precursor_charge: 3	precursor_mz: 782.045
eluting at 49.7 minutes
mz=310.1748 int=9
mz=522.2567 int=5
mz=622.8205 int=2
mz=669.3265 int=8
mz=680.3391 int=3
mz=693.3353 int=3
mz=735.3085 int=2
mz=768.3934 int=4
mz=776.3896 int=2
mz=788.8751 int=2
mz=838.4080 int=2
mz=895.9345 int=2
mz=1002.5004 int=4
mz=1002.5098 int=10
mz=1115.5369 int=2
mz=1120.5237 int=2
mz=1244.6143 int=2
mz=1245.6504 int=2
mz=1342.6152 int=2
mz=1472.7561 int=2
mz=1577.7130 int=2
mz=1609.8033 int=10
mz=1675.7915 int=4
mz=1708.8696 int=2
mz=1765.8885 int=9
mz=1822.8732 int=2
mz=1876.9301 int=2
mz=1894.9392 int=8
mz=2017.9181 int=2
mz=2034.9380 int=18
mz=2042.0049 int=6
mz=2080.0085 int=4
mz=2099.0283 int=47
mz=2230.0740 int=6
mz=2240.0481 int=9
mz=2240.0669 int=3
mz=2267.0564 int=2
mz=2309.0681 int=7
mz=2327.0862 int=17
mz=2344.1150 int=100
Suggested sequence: NMGFEGVHLDIEPHVFPDYK
Assignment confidence: 99%
Also possible: none
Mods: none
Formula: C108H154N26O31S
Share of listed intensity explained: 80%
Backbone bonds with an ion: 15 of 19
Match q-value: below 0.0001
Order taken from the database: I11-E12, P13-H14, P17-D18, Y19-K20
Matched peaks:
y2 310.1748
y4 522.2567
y5 669.3265
y6 768.3934
y8 1002.5004
y10^2 622.8205
y11^2 680.3391
y12 1472.7561
y13 1609.8033
y14 1708.8696
y15 1765.8885
y16 1894.9392
y17 2042.0049
y18 2099.0283
y19 2230.0740
y19^2 1115.5369
b7 735.3085
b12 1342.6152
b14^2 788.8751
b15 1675.7915
b15^2 838.4080
b16 1822.8732
b18 2034.9380
y16-H2O 1876.9301
b18-NH3 2017.9181
precursor 2344.1150
int PHVFPD 693.3353

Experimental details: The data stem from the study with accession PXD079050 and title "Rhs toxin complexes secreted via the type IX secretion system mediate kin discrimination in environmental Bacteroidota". Taxonomy: Chryseobacterium nematophagum. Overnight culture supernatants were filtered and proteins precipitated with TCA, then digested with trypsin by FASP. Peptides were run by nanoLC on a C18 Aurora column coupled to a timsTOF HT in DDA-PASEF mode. Sample conditions: material: culture supernatant (secreted proteins); genotype: wild type; time: overnight culture; extract: TCA precipitation. The peptides result from digestion with trypsin. Mass spectrometer used: timsTOF HT.